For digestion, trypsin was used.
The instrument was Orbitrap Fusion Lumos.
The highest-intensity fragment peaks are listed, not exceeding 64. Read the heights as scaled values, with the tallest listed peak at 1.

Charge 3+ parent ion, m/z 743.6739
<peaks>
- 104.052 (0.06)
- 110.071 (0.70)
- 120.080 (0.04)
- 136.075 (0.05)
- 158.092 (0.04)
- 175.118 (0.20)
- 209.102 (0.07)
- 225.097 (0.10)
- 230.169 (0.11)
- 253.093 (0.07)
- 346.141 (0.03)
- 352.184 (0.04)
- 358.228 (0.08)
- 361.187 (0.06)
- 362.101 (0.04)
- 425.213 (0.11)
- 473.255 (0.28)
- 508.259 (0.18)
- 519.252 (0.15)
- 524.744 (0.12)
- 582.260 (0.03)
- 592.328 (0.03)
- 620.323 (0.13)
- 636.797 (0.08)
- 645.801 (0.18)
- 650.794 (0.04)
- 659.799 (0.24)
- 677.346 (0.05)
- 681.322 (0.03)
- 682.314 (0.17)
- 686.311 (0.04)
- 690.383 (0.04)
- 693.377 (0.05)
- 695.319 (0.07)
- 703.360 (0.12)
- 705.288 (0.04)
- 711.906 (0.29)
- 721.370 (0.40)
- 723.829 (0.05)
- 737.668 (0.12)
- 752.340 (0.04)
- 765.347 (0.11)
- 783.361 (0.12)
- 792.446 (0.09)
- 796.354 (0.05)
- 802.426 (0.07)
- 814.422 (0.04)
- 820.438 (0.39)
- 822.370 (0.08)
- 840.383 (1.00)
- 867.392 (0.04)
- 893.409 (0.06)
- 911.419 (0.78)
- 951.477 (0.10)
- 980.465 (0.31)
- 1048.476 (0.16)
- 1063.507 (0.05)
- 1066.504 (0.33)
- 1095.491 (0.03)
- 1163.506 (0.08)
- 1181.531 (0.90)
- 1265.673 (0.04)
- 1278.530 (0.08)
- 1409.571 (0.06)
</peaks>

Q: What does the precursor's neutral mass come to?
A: Subtract 1.00728 from the m/z and multiply the result by 3: 2228.000 Da.

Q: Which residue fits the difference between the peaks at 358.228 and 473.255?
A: Between the peaks lies a gap of 115.027, matching aspartate (D), for which the residue mass is 115.027.

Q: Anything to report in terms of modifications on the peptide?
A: Yes, this peptide has a TMT 6/10/11-plex tag on the N-terminus.

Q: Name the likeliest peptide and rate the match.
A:
- [TMT6plex]-QDFTVMDDHAGTYGTGER (0.99)

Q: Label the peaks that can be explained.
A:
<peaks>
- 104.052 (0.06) immonium M
- 110.071 (0.70) immonium H
- 120.080 (0.04) immonium F
- 136.075 (0.05) immonium Y
- 158.092 (0.04) y1-NH3
- 175.118 (0.20) y1
- 209.102 (0.07) HA internal
- 225.097 (0.10) DH-CO internal
- 230.169 (0.11) intact tag
- 253.093 (0.07) DH internal
- 346.141 (0.03) VMD internal
- 352.184 (0.04) unassigned
- 358.228 (0.08) b1
- 361.187 (0.06) unassigned
- 362.101 (0.04) MDD internal
- 425.213 (0.11) unassigned
- 473.255 (0.28) b2
- 508.259 (0.18) unassigned
- 519.252 (0.15) y5
- 524.744 (0.12) y10 2+
- 582.260 (0.03) y11 2+
- 592.328 (0.03) a3
- 620.323 (0.13) b3
- 636.797 (0.08) unassigned
- 645.801 (0.18) unassigned
- 650.794 (0.04) b9-H2O 2+
- 659.799 (0.24) b9 2+
- 677.346 (0.05) unassigned
- 681.322 (0.03) unassigned
- 682.314 (0.17) y6
- 686.311 (0.04) b10-H2O 2+
- 690.383 (0.04) unassigned
- 693.377 (0.05) a4
- 695.319 (0.07) b10 2+
- 703.360 (0.12) b4-H2O
- 705.288 (0.04) y13 2+
- 711.906 (0.29) unassigned
- 721.370 (0.40) b4
- 723.829 (0.05) b11 2+
- 737.668 (0.12) precursor-H2O 3+
- 752.340 (0.04) unassigned
- 765.347 (0.11) y7-H2O
- 783.361 (0.12) y7
- 792.446 (0.09) a5
- 796.354 (0.05) unassigned
- 802.426 (0.07) b5-H2O
- 814.422 (0.04) unassigned
- 820.438 (0.39) b5
- 822.370 (0.08) y8-H2O
- 840.383 (1.00) y8
- 867.392 (0.04) unassigned
- 893.409 (0.06) y9-H2O
- 911.419 (0.78) y9
- 951.477 (0.10) b6
- 980.465 (0.31) unassigned
- 1048.476 (0.16) y10
- 1063.507 (0.05) unassigned
- 1066.504 (0.33) b7
- 1095.491 (0.03) unassigned
- 1163.506 (0.08) y11
- 1181.531 (0.90) b8
- 1265.673 (0.04) unassigned
- 1278.530 (0.08) y12
- 1409.571 (0.06) y13
</peaks>